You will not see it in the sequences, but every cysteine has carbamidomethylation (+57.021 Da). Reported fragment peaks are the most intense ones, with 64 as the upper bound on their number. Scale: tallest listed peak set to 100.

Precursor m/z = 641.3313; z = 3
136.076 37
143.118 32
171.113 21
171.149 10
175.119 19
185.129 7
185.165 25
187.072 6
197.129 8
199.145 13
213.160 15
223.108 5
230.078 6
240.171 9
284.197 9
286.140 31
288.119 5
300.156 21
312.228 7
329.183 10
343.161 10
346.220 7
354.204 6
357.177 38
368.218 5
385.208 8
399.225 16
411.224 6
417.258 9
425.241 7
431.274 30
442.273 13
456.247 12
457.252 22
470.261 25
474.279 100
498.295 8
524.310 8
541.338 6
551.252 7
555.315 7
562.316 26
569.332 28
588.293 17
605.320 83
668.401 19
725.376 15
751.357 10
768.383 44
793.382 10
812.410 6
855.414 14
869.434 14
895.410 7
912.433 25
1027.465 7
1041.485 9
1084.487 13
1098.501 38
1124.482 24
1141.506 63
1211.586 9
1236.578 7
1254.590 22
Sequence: GLDALVVIGGDGSYMGAK[Carbamyl]R
Certainty: highly likely
Modifications: carbamylation on K18
Molecular formula: C82H136N24O27S
Calculated monoisotopic mass: 1920.9727 Da
Precursor error: -0.4 ppm
Share of listed intensity explained: 78%
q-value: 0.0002
From protein: ATP-dependent 6-phosphofructokinase (pfkA, Q9Z6C3)
Observed mass: 1920.972 Da
Assigned peaks:
y1	175.119
y2	346.220
y3	417.258
y4	474.279
y5	605.320
y6	768.383
y7	855.414
y8	912.433
y9	1027.465
y10	1084.487
y11	1141.506
y12	1254.590
b2	171.113
b3	286.140
b4	357.177
b5	470.261
b6	569.332
b7	668.401
y4-NH3	457.252
y5-NH3	588.293
y6-NH3	751.357
y8-NH3	895.410
y11-NH3	1124.482
y12-H2O	1236.578
a2	143.118
a4	329.183
a5	442.273
a6	541.338
VV-CO internal	171.149
AL internal	185.129
LV-CO internal	185.165
DA internal	187.072
VV internal	199.145
LV internal	213.160
GGD internal	230.078
ALV internal	284.197
LDA internal	300.156
LVV internal	312.228
IGGD internal	343.161
DALV internal	399.225
immonium Y	136.076

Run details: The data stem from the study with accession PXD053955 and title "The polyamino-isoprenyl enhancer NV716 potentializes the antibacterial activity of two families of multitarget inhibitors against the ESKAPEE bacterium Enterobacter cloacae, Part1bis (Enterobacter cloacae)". The sample originates from Enterobacter cloacae. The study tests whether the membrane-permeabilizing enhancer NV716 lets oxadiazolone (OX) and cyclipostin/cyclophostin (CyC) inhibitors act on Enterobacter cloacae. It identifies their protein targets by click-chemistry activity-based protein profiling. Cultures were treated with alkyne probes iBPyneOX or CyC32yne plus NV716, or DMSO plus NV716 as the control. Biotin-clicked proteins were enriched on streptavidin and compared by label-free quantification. Recorded for this sample: strain: ATCC 23355; material: cell lysate; extract: streptavidin enrichment of click-labelled proteins. The protein sample was treated with trypsin for digestion. Instrument used: Q Exactive Plus. These are deconvoluted peaks, so an ion of higher charge, the precursor included, can appear at its 1+ m/z.